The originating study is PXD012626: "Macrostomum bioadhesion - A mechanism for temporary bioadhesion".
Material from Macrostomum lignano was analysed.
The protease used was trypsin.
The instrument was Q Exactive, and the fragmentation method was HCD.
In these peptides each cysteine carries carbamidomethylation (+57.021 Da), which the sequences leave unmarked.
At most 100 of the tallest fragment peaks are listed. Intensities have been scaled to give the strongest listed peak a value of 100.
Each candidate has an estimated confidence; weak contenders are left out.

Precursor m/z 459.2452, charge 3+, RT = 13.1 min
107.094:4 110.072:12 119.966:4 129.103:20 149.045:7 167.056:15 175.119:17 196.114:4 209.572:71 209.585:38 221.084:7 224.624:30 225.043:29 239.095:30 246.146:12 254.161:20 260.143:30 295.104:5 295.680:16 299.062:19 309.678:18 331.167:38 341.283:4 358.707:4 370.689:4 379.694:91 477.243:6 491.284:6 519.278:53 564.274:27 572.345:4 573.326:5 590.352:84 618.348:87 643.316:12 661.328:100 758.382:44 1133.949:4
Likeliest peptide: RPHGAVPPSQSSR (confidence 99%)
Elemental formula: C57H94N22O18
Calculated monoisotopic mass: 1374.7116 Da
Backbone bonds with an ion: 9 of 12
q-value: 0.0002
Order not shown by the fragments: R1-P2, Q10-S12
Peak assignments: y6 (661.328), y7^2+ (379.694), b6 (618.348), a6 (590.352), b5 (519.278), y7 (758.382), y6^2+ (331.167), b5^2+ (260.143), b4^2+ (224.624), y5 (564.274), b2 (254.161), b6^2+ (309.678), y1 (175.119), immonium H (110.072), y6-18 (643.316), y4 (477.243), a5 (491.284), y7-18^2+ (370.689), b3^2+ (196.114)